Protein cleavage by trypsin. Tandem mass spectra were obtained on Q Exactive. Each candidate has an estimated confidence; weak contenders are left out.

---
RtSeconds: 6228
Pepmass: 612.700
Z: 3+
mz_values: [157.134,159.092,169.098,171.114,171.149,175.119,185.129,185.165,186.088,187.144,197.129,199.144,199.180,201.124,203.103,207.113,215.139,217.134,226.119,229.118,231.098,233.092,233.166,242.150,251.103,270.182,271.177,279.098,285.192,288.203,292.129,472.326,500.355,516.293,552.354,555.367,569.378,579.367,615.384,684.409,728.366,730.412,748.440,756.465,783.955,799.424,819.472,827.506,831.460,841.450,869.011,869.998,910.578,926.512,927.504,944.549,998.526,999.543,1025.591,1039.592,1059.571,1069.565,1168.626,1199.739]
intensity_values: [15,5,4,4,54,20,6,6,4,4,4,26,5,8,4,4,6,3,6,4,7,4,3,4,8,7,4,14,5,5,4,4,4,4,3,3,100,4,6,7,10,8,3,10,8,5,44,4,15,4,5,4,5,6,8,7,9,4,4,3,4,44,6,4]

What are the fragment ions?
int(AL-CO) at 157.134, int(PA) at 169.098, int(VA) at 171.114, a2 at 171.149, y1 at 175.119, int(AL) at 185.129, b2 at 199.144, int(DI-CO) at 201.124, int(DI) at 229.118, int(VAA) at 242.150, b3 at 270.182, y2-NH3 at 271.177, y5 2+ at 285.192, y2 at 288.203, y4 at 472.326, y5-NH3 at 552.354, y5 at 569.378, y6 at 684.409, y13 2+ at 748.440, y14 2+ at 783.955, y15 2+ at 819.472, y16 2+ at 869.011, y8 at 910.578, b9 at 926.512, y9 at 1025.591, b10 at 1039.592

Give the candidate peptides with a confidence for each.
VVAATNRVDILDPALLR (confidence 99%)

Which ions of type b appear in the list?
b2, b3, b9 and b10.

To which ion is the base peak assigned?
That's y5 at m/z 569.378, in other words the last 5 residues (PALLR), charge 1+.

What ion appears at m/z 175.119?
What appears at m/z 175.119 is y1, namely the last residue (R), charge 1+.